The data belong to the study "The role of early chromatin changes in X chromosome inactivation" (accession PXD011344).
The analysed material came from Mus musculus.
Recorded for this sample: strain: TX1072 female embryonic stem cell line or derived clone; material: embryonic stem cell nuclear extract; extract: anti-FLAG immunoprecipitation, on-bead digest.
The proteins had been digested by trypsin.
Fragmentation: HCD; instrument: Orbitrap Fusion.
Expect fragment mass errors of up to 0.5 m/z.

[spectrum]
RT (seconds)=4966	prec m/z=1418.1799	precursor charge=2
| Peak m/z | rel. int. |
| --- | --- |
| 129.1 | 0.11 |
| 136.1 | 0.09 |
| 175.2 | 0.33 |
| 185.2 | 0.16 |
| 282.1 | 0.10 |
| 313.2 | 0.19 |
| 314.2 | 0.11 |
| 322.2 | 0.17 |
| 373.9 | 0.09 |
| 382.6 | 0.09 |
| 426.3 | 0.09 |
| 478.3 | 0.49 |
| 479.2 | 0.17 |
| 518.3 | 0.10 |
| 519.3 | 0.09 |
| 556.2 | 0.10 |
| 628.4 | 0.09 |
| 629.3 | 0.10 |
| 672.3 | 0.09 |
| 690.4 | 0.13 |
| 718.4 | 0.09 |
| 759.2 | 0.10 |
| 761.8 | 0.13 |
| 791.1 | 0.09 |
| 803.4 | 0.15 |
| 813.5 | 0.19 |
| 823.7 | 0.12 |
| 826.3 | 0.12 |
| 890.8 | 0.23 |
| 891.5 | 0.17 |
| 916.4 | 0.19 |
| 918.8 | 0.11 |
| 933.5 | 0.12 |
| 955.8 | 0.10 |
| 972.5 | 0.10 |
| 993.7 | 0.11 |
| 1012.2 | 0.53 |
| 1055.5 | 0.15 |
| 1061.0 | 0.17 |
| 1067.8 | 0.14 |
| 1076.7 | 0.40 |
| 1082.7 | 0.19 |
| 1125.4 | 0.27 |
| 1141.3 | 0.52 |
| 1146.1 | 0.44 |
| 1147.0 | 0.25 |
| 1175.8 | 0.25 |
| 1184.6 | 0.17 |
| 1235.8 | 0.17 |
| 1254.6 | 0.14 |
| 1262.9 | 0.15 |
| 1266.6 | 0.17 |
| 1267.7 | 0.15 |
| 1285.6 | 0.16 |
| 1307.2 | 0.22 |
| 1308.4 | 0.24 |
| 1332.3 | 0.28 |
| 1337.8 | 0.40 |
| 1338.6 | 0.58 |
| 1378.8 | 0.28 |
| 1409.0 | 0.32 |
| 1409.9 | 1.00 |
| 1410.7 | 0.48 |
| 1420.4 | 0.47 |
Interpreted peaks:
| m/z | ion |
|---|---|
| 175.2 | y1 |
| 322.2 | y2 |
| 478.3 | y3 |
| 933.5 | y7 |
| 761.8 | y12(2+) |
| 826.3 | y13(2+) |
| 1012.2 | y16(2+) |
| 1076.7 | y17(2+) |
| 1141.3 | y18(2+) |
| 185.2 | b2 |
| 313.2 | b3 |
| 426.3 | b4 |
| 813.5 | b7 |
| 1055.5 | b9 |
| 1184.6 | b10 |
| 690.4 | y5-NH3 |
| 803.4 | y6-NH3 |
| 916.4 | y7-NH3 |
| 1285.6 | a11 |
| 1409.0 | precursor-H2O(2+) |
| 479.2 | y3+i |
Candidates:
#1 IAQLEEELEEEQSNMELLNDRFR - very high
Modifications: none | Chemical formula: C119H191N33O45S | Monoisotopic mass: 2834.3393 Da | Error: +2.1 ppm | Backbone bonds with an ion: 13 of 22 | Protein's organism: Mus musculus | Precursor neutral mass: 2834.345 Da